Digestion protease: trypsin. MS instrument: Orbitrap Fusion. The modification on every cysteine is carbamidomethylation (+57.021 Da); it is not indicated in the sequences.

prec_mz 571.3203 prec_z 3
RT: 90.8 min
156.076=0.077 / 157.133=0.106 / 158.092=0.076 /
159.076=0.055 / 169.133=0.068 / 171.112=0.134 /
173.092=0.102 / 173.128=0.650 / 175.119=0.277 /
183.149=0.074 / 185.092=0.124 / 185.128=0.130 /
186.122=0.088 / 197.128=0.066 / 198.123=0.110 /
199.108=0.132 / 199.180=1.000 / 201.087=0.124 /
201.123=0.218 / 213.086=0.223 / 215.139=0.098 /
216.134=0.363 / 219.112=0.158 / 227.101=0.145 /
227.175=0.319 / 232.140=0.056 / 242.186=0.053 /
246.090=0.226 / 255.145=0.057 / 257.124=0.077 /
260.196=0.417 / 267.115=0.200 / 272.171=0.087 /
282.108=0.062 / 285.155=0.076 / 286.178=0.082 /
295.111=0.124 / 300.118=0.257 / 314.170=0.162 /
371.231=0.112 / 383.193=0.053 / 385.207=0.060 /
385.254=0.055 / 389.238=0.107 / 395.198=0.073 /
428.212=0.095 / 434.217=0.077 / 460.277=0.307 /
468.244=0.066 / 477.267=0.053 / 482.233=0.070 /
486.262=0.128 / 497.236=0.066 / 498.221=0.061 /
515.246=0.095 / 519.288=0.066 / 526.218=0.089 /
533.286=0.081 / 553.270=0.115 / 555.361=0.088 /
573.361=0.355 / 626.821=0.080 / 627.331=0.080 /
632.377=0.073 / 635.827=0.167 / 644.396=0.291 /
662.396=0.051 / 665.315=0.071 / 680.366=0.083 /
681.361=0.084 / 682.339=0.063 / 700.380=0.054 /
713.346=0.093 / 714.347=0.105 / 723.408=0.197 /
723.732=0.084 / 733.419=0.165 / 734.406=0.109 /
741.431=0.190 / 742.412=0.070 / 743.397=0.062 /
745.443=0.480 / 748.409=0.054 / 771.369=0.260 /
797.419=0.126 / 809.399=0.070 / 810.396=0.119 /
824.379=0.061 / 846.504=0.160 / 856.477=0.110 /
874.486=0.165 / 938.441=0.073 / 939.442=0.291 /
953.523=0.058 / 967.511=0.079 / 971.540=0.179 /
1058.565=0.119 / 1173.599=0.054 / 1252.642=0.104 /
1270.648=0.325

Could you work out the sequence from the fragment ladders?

The neutral mass calculated from the precursor m/z 571.3203 and charge 3+ is 1710.939 Da.

y series, reading in from the C-terminus, initial value water plus a proton (19.018):
y2 260.196: +241.178 = a gap (could be K + L/I, in either order)
y3 389.238: +129.042 = E
y4 460.277: +71.039 = A
y5 573.361: +113.084 = L/I
y6 644.396: +71.035 = A
y7 745.443: +101.047 = T
y8 874.486: +129.043 = E
y9 971.540: +97.054 = P
y10 1058.565: +87.025 = S
y11 1173.599: +115.034 = D
y12 1270.648: +97.049 = P
Subtract the last y ion from the whole peptide (MH+): 441.30 = a stretch of undetermined residues

b-ion series, N-terminus onward, starting at 1.007 (a proton):
b2 227.175: +226.168 = tentatively L/I + L/I
b ion 967.511: +740.336 = a stretch of undetermined residues

Given the precursor mass, the b ion at 227.175 and the y ion at 1270.648 break bonds that are 215.13 apart: a gap (could be K + S, in either order)

Result: {226.168}{215.13}PDSPETALAE{241.178}, incomplete where a mass is shown. Each L may be isoleucine.

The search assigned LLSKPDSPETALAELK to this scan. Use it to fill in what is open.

226.168: LL, 226.168 by calculation
215.13: SK, 215.127 by calculation
241.178: LK, 241.179 by calculation
The whole peptide comes to 1710.940 Da, against 1710.939 measured.

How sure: very strong
Interpreted peaks: 260.20 [y2], 389.24 [y3], 460.28 [y4], 573.36 [y5], 644.40 [y6], 745.44 [y7], 874.49 [y8], 971.54 [y9], 1058.57 [y10], 1173.60 [y11], 1270.65 [y12], 635.83 [y12++], 743.40 [y14++], 227.18 [b2], 967.51 [b9], 242.19 [y2-H2O], 371.23 [y3-H2O], 856.48 [y8-H2O], 953.52 [y9-H2O], 477.27 [y9-H2O++], 1252.64 [y12-H2O], 626.82 [y12-H2O++], 723.41 [b7-H2O], 199.18 [a2], 282.11 [int(PDS-H2O)], 286.18 [int(TAL)], 300.12 [int(PDS)], 314.17 [int(LAE)], 385.21 [int(ALAE)], 428.21 [int(SKPD)]